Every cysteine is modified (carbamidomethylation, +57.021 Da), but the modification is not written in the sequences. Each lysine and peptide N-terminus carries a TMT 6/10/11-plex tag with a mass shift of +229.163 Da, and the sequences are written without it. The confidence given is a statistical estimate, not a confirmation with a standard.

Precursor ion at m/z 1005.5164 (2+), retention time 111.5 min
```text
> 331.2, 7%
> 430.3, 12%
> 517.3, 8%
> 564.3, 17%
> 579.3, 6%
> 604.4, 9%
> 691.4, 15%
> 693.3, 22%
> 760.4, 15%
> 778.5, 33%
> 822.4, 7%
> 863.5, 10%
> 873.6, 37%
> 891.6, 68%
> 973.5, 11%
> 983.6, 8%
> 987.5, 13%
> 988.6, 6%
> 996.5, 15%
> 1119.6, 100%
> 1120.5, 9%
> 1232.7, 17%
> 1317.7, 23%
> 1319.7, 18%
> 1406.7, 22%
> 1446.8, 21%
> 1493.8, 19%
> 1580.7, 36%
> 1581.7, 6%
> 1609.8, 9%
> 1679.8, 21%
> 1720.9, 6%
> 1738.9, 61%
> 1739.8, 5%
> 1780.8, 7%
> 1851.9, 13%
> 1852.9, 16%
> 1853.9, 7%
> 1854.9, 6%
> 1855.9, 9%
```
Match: TVSSSSLPSLEEYEPR (firm)
Precursor mass error: +1.3 ppm | From protein: Probable helicase with zinc finger domain (HELZ, P42694) | Protein's organism: Homo sapiens | Residues the ladder does not order: S9-L10, P15-R16
Fragment annotation: y4 564.3 | y5 693.3 | y6 822.4 | y9 1119.6 | y10 1232.7 | y11 1319.7 | y12 1406.7 | y13 1493.8 | y14 1580.7 | y15 1679.8 | b1 331.2 | b2 430.3 | b3 517.3 | b4 604.4 | b5 691.4 | b6 778.5 | b7 891.6 | b8 988.6 | b11 1317.7 | b12 1446.8 | b13 1609.8 | b14 1738.9 | b6-H2O 760.4 | b7-H2O 873.6 | b14-H2O 1720.9 | a7 863.5 | p-H2O^2+ 996.5 | y9 M+1 1120.5 | y14 M+1 1581.7 | b14 M+1 1739.8

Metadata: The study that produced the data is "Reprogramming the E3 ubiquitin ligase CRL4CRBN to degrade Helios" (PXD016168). The sample was prepared from Homo sapiens. Sample details: run type: fraction series; strain: Jurkat; material: cells; health: T-cell acute lymphoblastic leukemia cell line; time: 4 hours; tmt channels: vehicle (DMSO) x3, ALV1 1 µM, ALV2 1 µM; fraction: 9. Proteins were cut into peptides with trypsin. The mass spectrometer used was Orbitrap Fusion Lumos, with CID as the fragmentation method. Fragment m/z values are accurate only to about 0.5.